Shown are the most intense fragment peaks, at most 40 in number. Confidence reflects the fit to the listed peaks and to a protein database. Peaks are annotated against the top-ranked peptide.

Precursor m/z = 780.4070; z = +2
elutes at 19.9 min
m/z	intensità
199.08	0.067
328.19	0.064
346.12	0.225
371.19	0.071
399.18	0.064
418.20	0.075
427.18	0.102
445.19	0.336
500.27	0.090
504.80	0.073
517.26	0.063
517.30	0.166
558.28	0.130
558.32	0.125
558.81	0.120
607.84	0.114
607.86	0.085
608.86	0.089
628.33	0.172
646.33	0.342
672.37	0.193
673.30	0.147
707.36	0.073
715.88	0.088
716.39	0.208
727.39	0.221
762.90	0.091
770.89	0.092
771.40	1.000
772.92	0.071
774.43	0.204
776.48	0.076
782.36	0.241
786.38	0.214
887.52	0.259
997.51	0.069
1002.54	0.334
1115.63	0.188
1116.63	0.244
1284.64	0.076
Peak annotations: 517.30 [y4]; 646.33 [y5 +E]; 774.43 [y6 +K]; 887.52 [y7 +L]; 1002.54 [y8 +D]; 1115.63 [y9 +L]; 558.32 [y9++]; 607.86 [y10++ +V]; 672.37 [y11++ +E]; 715.88 [y12++ +S]; 346.12 [b3 +ESE]; 445.19 [b4 +V]; 558.28 [b5 +L]; 673.30 [b6 +D]; 786.38 [b7 +L]; 707.36 [b12++]; 500.27 [y4-NH3]; 628.33 [y5-H2O]; 427.18 [b4-H2O]; 771.40 [parent-H2O++]; 328.19 [internal VLD]; 371.19 [internal EQL]; 1116.63 [y9 13C]
Sequence: ESEVLDLKEQLEK
Reliability: 0.99
PTMs: none
Molecular formula: C67H114N16O26
Calculated mass: 1558.8090 Da
Error: -6.1 ppm
Matched intensity: 73%
Cleavages seen: 10 of 12
Source protein: Pericentrin (PCNT, O95613)
Organism: Homo sapiens
Precursor neutral mass: 1558.799 Da

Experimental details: Organism(s): Homo sapiens. Conditions of this sample: strain: HIEC-6; treatment: control IgG pull-down; extract: immunoprecipitation. enzyme=trypsin. The instrument used was Bruker Daltonics timsTOF series.